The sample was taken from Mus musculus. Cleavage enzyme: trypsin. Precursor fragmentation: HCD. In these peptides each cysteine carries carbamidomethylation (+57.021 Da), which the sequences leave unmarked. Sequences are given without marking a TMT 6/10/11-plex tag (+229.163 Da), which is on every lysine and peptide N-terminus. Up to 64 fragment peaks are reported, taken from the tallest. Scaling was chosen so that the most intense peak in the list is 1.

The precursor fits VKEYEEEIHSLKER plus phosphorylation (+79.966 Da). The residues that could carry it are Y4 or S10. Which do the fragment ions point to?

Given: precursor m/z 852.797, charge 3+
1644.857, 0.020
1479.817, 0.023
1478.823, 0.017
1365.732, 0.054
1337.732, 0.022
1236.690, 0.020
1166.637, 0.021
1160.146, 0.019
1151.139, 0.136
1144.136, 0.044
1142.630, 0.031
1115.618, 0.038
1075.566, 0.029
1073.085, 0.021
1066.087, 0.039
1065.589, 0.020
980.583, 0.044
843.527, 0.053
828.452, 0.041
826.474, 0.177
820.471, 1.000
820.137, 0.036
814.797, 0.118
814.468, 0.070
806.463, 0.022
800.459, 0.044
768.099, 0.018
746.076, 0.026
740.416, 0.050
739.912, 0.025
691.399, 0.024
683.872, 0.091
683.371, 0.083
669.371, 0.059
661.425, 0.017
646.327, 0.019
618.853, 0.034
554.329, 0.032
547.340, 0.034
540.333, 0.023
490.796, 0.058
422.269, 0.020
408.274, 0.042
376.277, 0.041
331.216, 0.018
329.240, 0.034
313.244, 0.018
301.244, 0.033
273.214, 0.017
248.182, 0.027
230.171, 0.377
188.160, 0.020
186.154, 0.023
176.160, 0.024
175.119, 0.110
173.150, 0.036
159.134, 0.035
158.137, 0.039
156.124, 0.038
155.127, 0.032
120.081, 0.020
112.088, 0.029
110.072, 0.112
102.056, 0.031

The modified site is S10, giving VKEYEEEIHS(ph)LKER. Fits S10, not Y4: b6^2 at 618.853, b7^2 at 683.371 and b7 at 1365.732.

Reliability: confident
Interpreted peaks:
ion	m/z
y1	175.12
y3	661.43
y3^2	331.22
b1	329.24
b3^2	408.27
b5^2	554.33
b6	1236.69
b6^2	618.85
b7	1365.73
b7^2	683.37
b8	1478.82
b8^2	739.91
y5-H3PO4	843.53
y5-H3PO4^2	422.27
y6-H3PO4	980.58
y6-H3PO4^2	490.80
y7-H3PO4^2	547.34
y13-H3PO4^2	1065.59
a1	301.24
a7	1337.73
p-H3PO4^3	820.14
imm. E	102.06
imm. H	110.07
imm. R-NH3	112.09
tag ion	230.17
b7^2 M+1	683.87
y13-H3PO4^2 M+1	1066.09
b8 M+1	1479.82